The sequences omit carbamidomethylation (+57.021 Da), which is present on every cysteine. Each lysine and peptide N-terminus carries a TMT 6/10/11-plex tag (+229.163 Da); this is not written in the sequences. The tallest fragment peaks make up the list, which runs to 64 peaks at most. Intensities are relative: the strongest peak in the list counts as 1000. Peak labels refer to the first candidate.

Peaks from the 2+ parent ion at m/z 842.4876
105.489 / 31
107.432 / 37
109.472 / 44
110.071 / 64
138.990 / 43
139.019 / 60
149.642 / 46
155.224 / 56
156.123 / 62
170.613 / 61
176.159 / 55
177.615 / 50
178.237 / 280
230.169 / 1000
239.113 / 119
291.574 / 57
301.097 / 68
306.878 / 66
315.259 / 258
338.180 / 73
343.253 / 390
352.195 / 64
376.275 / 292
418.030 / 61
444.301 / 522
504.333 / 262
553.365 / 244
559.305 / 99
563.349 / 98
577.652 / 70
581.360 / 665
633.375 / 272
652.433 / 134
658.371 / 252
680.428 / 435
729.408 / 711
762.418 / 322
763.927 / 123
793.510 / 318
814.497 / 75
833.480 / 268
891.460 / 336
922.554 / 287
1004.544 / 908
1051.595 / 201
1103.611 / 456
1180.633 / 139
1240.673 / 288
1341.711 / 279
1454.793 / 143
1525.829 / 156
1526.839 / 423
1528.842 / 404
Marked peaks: {"y1 +K": 376.275, "y2 +Q": 504.333, "y3 +E": 633.375, "y4 +E": 762.418, "y5 +E": 891.460, "y6 +L": 1004.544, "y7 +V": 1103.611, "y8 +H": 1240.673, "y9 +T": 1341.711, "b1 +L": 343.253, "b2 +T": 444.301, "b3 +H": 581.360, "b4 +V": 680.428, "b5 +L": 793.510, "b6 +E": 922.554, "b7 +E": 1051.595, "b8 +E": 1180.633, "b3-18": 563.349, "a1": 315.259, "a3": 553.365, "a4": 652.433, "precursor-18^2": 833.480, "int TH": 239.113, "int THV": 338.180, "imm. H": 110.071, "cleaved tag": 230.169}
Matches:
1. LTHVLEEEQK - very high, 99%
PTMs: only the fixed ones
Bonds covered: 9 of 9
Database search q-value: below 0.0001
Measured neutral mass: 1682.961 Da

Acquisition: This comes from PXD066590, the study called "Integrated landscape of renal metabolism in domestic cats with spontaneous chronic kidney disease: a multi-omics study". The sample originates from Felis catus. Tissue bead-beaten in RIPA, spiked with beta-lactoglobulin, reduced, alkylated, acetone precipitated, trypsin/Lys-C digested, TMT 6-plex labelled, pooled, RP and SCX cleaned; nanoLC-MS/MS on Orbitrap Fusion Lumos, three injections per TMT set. The protein sample was treated with trypsin for digestion. Recorded on Orbitrap Fusion Lumos.